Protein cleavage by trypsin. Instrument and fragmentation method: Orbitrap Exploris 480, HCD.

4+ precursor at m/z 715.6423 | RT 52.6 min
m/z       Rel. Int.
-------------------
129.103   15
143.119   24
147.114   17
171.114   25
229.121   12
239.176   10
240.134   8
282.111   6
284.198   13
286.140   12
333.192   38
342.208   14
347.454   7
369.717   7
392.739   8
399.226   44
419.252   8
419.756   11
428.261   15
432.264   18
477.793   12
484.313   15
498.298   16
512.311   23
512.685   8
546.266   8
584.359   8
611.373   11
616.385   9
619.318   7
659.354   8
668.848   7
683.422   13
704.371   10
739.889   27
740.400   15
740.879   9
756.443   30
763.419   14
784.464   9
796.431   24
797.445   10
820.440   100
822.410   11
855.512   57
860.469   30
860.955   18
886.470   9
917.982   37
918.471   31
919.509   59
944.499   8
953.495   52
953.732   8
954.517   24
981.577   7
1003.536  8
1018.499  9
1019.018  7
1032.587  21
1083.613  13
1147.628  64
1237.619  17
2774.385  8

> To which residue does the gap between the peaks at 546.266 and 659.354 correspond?
The step is 113.088; leucine or isoleucine (L/I) has residue mass 113.084 and matches it.

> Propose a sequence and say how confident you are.
SLRQVVTAVADGAIAAVSAEKYLEQNR, very high

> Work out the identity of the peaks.
286.140 is int VAD | 392.739 is b7^2 | 419.252 is b8-H2O^2 | 428.261 is b8^2 | 477.793 is b9^2 | 546.266 is y4 | 584.359 is b5 | 619.318 is y10^2 | 659.354 is y5 | 668.848 is y11^2 | 683.422 is b6 | 704.371 is y12^2 | 739.889 is y13^2 | 784.464 is b7 | 796.431 is y14^2 | 822.410 is y6 | 855.512 is b8 | 860.469 is y16^2 | 917.982 is y17^2 | 944.499 is y18-H2O^2 | 953.495 is y18^2 | 1237.619 is y10
Further peaks fit a co-eluting peptide: GLIDLVGM(ox)ALVWK (2+, m/z 715.91): 147.114 is y1 | 171.114 is b2 | 284.198 is b3 | 333.192 is y2 | 399.226 is b4 | 432.264 is y3 | 512.311 is b5 | 616.385 is y5 | 763.419 is y6 | 820.440 is y7 | 886.470 is b9 | 919.509 is y8 | 1147.628 is y10